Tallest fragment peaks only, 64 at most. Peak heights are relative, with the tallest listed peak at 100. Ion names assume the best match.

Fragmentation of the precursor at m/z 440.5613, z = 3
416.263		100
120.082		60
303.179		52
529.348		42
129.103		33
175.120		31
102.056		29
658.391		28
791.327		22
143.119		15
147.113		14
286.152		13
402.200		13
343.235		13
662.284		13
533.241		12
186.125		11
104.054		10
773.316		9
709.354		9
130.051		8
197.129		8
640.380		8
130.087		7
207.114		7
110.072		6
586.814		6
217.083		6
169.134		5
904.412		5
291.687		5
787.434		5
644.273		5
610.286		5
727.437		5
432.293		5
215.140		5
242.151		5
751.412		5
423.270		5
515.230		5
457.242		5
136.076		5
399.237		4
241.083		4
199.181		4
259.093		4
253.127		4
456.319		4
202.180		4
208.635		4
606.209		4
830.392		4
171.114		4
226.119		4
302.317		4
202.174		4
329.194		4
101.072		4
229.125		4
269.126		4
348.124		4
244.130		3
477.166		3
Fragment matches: y(1) (175.120), y(2) (303.179), y(3) (416.263), y(3)^2 (208.635), y(4) (529.348), y(5) (658.391), y(6) (787.434), b(2) (186.125), b(4) (402.200), b(5) (533.241), b(6) (662.284), b(7) (791.327), b(8) (904.412), y(2)-17 (286.152), y(3)-17 (399.237), y(5)-18 (640.380), b(5)-18 (515.230), b(6)-18 (644.273), b(7)-18 (773.316), internal TD (217.083), internal EE-18 (241.083), internal IQ (242.151), internal EE (259.093), internal TDM (348.124), internal TDME (477.166), Q immonium (101.072), E immonium (102.056), M immonium (104.054)
Likeliest peptide: GKTDMEEIIQR
How sure: 99%
Modified residues: none
Calculated mass: 1318.6551 Da
Bond coverage: 8 of 10
From protein: Polyadenylate-binding protein-interacting protein 1 (PAIP1, A5PKG2)
Position in protein: 259-269
Taxon: Bos taurus
Measured neutral mass: 1318.662 Da
Stretches of unproven order: G1-K2, T3-D4

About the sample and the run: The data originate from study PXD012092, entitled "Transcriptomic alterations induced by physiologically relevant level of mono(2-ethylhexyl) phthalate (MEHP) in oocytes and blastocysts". Organism: Bos taurus. Sample details: material: in vitro matured oocytes (pool of 200). Proteins were proteolysed with trypsin. Instrument = Q Exactive.